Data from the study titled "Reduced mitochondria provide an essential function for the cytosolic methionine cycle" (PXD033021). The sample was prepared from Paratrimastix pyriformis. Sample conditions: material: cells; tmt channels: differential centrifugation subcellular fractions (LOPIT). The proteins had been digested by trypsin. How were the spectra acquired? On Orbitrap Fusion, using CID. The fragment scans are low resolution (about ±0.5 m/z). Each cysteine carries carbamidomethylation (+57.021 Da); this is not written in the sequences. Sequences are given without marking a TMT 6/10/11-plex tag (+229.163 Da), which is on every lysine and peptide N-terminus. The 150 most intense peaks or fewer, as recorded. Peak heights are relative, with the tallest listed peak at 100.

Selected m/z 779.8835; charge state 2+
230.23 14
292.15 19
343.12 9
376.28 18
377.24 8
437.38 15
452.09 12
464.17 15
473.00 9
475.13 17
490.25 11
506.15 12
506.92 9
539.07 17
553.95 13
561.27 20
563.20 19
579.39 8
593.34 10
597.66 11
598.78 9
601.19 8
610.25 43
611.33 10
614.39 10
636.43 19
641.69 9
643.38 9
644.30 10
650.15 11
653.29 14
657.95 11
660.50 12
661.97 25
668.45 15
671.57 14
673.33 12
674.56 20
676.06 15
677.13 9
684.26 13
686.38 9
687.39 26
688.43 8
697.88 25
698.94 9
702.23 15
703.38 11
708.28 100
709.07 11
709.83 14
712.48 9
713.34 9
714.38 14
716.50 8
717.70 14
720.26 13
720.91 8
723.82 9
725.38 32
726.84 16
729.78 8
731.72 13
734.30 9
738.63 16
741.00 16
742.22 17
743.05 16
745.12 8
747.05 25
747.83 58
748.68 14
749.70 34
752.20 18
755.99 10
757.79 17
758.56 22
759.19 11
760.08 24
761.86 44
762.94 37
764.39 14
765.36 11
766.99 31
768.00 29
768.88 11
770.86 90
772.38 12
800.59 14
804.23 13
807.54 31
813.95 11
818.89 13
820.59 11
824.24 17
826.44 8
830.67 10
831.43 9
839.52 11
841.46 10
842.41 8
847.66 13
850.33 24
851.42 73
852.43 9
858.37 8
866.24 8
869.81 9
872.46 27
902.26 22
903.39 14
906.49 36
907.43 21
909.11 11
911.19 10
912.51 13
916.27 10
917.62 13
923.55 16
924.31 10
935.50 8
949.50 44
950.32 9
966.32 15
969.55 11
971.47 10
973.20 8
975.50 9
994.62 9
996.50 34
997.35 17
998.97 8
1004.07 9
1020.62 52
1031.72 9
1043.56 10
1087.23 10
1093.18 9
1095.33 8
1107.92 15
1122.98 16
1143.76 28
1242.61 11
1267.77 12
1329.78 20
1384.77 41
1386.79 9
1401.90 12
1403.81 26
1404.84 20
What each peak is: y3+ +FDR = 437.38, y5+ +SE = 653.29, y7+ +VV = 851.42, y8+ +D = 966.32, y9+ +E = 1095.33, y10+ +F = 1242.61, b2+ +SF = 464.17, b3+ +E = 593.34, b4+ +D = 708.28, b5+ +V = 807.54, b6+ +V = 906.49, b10+ = 1384.77, b7-H2O+ = 975.50, p-H2O++ = 770.86, y7+ M+1 = 852.43, b6+ M+1 = 907.43
Likeliest peptide: SFEDVVSEFDR (99%)
Molecular formula: C66[13C]4H104N15[15N]O24 | Error: +0.7 ppm | Share of listed intensity explained: 20% | Bonds covered: 8 of 10 | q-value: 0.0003 | Species: Paratrimastix pyriformis